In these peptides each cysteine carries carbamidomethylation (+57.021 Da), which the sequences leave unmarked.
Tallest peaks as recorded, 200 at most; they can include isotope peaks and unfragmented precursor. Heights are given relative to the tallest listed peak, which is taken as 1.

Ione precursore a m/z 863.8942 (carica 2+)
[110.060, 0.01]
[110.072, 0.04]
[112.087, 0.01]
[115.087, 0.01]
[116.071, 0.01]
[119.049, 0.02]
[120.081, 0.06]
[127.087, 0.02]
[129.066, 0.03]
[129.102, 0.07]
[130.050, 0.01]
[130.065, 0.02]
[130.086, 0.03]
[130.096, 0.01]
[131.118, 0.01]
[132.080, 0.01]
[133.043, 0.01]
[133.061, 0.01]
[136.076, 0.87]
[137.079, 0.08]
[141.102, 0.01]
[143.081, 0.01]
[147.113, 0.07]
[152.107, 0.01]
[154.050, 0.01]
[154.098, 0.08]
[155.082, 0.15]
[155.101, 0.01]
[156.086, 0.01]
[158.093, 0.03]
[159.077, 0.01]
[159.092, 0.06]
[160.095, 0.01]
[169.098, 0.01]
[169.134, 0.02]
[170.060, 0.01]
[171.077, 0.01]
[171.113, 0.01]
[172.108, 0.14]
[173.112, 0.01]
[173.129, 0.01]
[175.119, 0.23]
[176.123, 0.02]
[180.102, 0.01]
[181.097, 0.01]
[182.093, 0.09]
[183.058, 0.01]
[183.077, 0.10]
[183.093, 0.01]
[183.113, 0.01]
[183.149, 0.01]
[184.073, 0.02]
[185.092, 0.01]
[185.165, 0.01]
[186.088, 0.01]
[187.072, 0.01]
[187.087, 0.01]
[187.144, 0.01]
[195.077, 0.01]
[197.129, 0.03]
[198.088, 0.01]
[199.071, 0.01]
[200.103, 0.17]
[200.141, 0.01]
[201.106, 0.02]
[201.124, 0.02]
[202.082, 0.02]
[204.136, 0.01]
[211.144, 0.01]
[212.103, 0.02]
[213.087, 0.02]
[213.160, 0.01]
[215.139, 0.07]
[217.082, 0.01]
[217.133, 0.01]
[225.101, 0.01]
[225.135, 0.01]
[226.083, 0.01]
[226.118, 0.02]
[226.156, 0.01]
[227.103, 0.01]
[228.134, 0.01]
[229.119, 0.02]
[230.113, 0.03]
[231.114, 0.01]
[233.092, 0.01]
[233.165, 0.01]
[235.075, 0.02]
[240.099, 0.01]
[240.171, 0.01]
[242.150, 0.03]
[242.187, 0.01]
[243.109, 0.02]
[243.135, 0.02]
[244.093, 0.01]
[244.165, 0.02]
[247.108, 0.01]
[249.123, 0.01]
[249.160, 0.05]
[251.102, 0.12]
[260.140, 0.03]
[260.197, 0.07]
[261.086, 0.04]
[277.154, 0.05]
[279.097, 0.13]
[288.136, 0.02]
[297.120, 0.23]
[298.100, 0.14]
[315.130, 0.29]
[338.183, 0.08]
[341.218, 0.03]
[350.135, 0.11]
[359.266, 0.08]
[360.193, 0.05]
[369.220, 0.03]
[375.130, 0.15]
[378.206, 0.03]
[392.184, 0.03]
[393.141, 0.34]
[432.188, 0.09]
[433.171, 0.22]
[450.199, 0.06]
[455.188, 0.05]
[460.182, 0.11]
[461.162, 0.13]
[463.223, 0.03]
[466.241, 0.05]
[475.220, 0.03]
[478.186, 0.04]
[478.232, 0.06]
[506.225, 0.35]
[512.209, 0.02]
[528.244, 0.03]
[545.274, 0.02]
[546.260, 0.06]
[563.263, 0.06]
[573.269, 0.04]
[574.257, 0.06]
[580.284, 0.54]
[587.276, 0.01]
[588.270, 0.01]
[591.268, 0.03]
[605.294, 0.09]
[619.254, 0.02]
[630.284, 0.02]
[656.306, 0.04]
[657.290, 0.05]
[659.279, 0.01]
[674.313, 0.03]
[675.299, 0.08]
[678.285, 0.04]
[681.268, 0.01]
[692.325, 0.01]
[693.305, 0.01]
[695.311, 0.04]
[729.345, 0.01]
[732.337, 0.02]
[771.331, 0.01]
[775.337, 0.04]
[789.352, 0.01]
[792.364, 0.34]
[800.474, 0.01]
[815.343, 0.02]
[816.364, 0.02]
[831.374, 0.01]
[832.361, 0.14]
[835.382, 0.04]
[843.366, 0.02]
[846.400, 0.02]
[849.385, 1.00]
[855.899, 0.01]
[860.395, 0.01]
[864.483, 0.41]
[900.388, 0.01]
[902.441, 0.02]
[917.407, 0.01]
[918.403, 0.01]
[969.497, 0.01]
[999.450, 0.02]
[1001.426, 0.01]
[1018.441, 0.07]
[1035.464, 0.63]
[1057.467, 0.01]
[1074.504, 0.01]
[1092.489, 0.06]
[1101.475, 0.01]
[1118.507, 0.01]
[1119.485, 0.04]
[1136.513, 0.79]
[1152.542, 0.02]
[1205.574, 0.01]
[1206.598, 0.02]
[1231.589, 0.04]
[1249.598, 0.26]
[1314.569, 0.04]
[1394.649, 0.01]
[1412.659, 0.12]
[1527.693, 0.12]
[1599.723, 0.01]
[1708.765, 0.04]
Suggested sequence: QADYLTWGPDNQYR, probability 99%
Mods: none; Molecular formula: C77H107N21O25; Share of listed intensity explained: 68%; Bond coverage: 12 of 13; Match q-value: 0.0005; Residues the ladder does not order: Q1-A2
Assignments: 112.087 (imm R-NH3) | 127.087 (int(GP-CO)) | 136.076 (imm Y) | 137.079 (imm Y 13C) | 155.082 (int(GP)) | 156.086 (int(GP) 13C) | 158.093 (y1-NH3) | 159.077 (int(AD-CO)) | 159.092 (imm W) | 160.095 (imm W 13C) | 172.108 (a2) | 173.112 (a2 13C) | 175.119 (y1) | 176.123 (y1 13C) | 182.093 (b2-H2O) | 183.077 (b2-NH3) | 185.092 (int(PD-CO)) | 187.072 (int(AD)) | 187.144 (int(LT-CO)) | 197.129 (int(LT-H2O)) | 200.103 (b2) | 201.106 (b2 13C) | 213.087 (int(PD)) | 215.139 (int(LT)) | 243.109 (int(NQ)) | 249.160 (int(YL-CO)) | 251.102 (int(DY-CO)) | 260.140 (int(TW-CO)) | 277.154 (int(YL)) | 279.097 (int(DY)) | 288.136 (int(TW)) | 297.120 (b3-H2O) | 298.100 (b3-NH3) | 315.130 (b3) | 338.183 (y2) | 350.135 (int(ADY)) | 360.193 (int(YLT-H2O)) | 378.206 (int(YLT)) | 392.184 (int(DYL)) | 455.188 (int(PDNQ)) | 460.182 (b4-H2O) | 461.162 (b4-NH3) | 466.241 (y3) | 563.263 (y4-NH3) | 573.269 (b5-H2O) | 574.257 (b5-NH3) | 580.284 (y4) | 674.313 (b6-H2O) | 675.299 (b6-NH3) | 678.285 (y5-NH3) | 692.325 (b6) | 695.311 (y5) | 775.337 (y6-NH3) | 792.364 (y6) | 831.374 (y7-H2O) | 832.361 (y7-NH3) | 849.385 (y7) | 860.395 (b7-H2O) | 918.403 (b8-NH3) | 1018.441 (y8-NH3) | 1035.464 (y8) | 1118.507 (y9-H2O) | 1119.485 (y9-NH3) | 1136.513 (y9) | 1231.589 (y10-H2O) | 1249.598 (y10) | 1394.649 (y11-H2O) | 1412.659 (y11) | 1527.693 (y12)

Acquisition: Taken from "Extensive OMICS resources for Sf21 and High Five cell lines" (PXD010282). The study's record names Spodoptera frugiperda and Trichoplusia ni. Cleaved with trypsin. Multiply charged fragments may be listed at their singly charged m/z, since the data were charge-deconvoluted.